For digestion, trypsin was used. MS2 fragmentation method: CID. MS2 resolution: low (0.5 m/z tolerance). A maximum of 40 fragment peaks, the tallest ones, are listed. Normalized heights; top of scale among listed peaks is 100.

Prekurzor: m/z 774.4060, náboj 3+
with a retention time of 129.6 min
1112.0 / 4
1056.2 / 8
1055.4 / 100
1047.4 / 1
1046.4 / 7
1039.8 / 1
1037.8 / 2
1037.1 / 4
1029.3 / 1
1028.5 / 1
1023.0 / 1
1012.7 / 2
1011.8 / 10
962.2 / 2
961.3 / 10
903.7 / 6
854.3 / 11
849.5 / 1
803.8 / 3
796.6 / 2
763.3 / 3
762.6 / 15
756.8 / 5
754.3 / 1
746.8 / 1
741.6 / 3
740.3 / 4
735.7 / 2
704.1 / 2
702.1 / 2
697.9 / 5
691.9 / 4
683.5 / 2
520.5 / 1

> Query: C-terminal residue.
Lysine, i.e. K.

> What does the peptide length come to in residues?
Its length is 20 residues.

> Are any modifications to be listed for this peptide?
The answer is no.

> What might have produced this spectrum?
1. VLSTDVTNSHDINELYLFLK (0.99)

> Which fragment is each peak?
741.6: y19³⁺
763.3: b14²⁺
803.8: y13²⁺
854.3: y14²⁺
903.7: y15²⁺
961.3: y16²⁺
1011.8: y17²⁺
1055.4: y18²⁺

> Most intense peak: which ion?
Peak m/z 1055.4 -> y18²⁺: the last 18 residues (STDVTNSHDINELYLFLK), charge 2+.